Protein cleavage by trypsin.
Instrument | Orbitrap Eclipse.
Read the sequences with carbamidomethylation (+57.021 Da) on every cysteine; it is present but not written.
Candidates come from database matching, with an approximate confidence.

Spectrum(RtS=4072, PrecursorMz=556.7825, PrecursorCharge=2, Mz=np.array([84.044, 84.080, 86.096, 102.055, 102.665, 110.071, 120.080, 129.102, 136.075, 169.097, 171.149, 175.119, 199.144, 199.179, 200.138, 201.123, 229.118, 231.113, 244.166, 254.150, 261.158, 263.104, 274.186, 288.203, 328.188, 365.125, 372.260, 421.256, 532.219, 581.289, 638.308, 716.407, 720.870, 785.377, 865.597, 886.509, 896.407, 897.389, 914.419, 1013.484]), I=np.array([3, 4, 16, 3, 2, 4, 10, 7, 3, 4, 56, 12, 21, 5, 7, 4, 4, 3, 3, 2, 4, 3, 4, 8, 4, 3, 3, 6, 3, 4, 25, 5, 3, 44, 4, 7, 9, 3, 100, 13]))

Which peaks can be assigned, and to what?
175.119 → y1
274.186 → y2
421.256 → y3
581.289 → y4
638.308 → y5
785.377 → y6
914.419 → y7
1013.484 → y8
199.144 → b2
328.188 → b3
896.407 → y7-H2O
897.389 → y7-NH3
171.149 → a2
201.123 → internal VE-CO
229.118 → internal VE
365.125 → internal FGC
84.044 → imm E-H2O
102.055 → imm E
120.080 → imm F

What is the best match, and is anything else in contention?
VVEFGCFVR [high]